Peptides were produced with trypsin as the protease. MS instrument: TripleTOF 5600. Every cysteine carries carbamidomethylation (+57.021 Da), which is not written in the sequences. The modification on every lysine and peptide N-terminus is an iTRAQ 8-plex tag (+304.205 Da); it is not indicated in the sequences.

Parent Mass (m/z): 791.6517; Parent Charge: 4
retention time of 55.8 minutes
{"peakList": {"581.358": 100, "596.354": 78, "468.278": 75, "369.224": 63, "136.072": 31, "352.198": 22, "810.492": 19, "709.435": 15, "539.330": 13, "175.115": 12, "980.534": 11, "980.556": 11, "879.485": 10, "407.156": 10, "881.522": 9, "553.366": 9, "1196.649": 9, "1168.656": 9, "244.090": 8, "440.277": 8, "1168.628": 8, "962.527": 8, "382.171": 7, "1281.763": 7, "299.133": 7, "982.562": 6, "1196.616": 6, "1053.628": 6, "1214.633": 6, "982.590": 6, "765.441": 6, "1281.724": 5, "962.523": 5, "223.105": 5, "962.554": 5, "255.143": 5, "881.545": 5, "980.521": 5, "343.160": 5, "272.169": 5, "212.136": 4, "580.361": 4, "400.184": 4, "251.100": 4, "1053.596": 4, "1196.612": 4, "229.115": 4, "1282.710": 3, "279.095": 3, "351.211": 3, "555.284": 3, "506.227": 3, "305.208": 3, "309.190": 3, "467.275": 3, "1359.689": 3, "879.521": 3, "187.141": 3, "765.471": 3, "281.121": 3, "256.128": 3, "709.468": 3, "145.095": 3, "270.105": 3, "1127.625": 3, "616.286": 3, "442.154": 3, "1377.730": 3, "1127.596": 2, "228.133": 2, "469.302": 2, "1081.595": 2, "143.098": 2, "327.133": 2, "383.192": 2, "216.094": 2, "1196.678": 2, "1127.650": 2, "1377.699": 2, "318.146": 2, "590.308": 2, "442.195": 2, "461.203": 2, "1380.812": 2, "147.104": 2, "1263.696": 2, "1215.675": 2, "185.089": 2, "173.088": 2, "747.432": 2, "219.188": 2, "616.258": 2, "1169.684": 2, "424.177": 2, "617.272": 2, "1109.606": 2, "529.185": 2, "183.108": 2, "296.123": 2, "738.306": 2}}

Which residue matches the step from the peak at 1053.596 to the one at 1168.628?
For a gap of 115.032, the match is aspartate (D), with residue mass 115.027.

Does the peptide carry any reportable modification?
No reportable modification.

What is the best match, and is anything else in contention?
YIPSNTFSYYDQVLDATATLGAVPPR
Certainty: very strong, 99%
Competing matches: none close

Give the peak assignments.
y2 (272.17); y3 (369.22); y5 (539.33); y6 (596.35); y7 (709.44); y8 (810.49); y9 (881.52); y10 (982.56); y11 (1053.60); y12 (1168.63); y13 (1281.72); y14 (1380.81); b1 (468.28); b2 (581.36); b4 (765.44); b5 (879.49); b6 (980.53); b7 (1127.60); b8 (1214.63); b9 (1377.70); y2-NH3 (255.14); y3-H2O (351.21); y3-NH3 (352.20); y13-H2O (1263.70); b4-H2O (747.43); b6-H2O (962.53); b7-H2O (1109.61); b8-H2O (1196.62); b9-H2O (1359.69); a1 (440.28); a2 (553.37); internal QV (228.13); internal DQ (244.09); internal SY (251.10); internal YD (279.10); internal PSN-H2O (281.12); internal PSN (299.13); internal YY (327.13); internal DQV (343.16); internal PSNT (400.18); internal YDQ (407.16); internal YDQV (506.23)

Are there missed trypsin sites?
Zero.

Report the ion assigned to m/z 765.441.
The peak at m/z 765.441 is assigned to b4, which represents the first 4 residues (YIPS), charge 1+.